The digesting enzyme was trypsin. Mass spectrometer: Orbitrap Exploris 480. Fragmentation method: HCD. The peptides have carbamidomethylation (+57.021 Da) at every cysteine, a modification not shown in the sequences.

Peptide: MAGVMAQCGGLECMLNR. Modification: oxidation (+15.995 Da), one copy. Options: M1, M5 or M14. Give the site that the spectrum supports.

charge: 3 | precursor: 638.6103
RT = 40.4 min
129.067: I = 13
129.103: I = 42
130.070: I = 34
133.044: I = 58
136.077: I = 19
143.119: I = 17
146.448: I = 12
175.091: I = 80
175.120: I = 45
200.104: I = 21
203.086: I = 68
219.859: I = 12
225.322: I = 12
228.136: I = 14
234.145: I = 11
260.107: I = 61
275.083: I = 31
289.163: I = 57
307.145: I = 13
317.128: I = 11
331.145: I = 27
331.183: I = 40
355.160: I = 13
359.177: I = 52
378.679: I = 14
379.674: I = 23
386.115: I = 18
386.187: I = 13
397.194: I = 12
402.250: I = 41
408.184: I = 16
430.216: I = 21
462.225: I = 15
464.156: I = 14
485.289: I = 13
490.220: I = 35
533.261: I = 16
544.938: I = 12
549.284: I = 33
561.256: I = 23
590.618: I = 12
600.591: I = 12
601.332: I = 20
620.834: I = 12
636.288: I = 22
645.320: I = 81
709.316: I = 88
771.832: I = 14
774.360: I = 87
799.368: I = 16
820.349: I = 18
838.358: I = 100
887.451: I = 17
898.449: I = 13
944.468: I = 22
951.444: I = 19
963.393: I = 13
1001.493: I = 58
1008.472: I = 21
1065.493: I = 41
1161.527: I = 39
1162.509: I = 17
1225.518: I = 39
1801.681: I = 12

ion(s): y5 at 709.316, y6 at 838.358 and y9 at 1065.493 | fits: M14 | does not fit: M5. There is a fit between b2 at 203.086, y5 at 709.316 and y6 at 838.358 and M14, and none between b2 at 203.086, y5 at 709.316 and y6 at 838.358 and M1. Answer: M14 (MAGVMAQCGGLECM(+15.99)LNR).

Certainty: 99%
Peaks accounted for: 129.067 [AG internal]; 133.044 [immonium C(cam)]; 175.091 [a2]; 175.120 [y1]; 200.104 [AQ internal]; 203.086 [b2]; 228.136 [LN internal]; 260.107 [b3]; 275.083 [CGG internal]; 289.163 [y2]; 331.145 [MAQ internal]; 331.183 [a4]; 355.160 [y5^2+]; 359.177 [b4]; 402.250 [y3]; 430.216 [VMAQ internal]; 462.225 [a5]; 485.289 [y4-CH4SO]; 490.220 [b5]; 533.261 [a6]; 549.284 [y4]; 561.256 [b6]; 645.320 [y5-CH4SO]; 709.316 [y5]; 774.360 [y6-CH4SO]; 820.349 [y6-H2O]; 838.358 [y6]; 887.451 [y7-CH4SO]; 944.468 [y8-CH4SO]; 951.444 [y7]; 963.393 [b10]; 1001.493 [y9-CH4SO]; 1008.472 [y8]; 1065.493 [y9]; 1161.527 [y10-CH4SO]; 1225.518 [y10]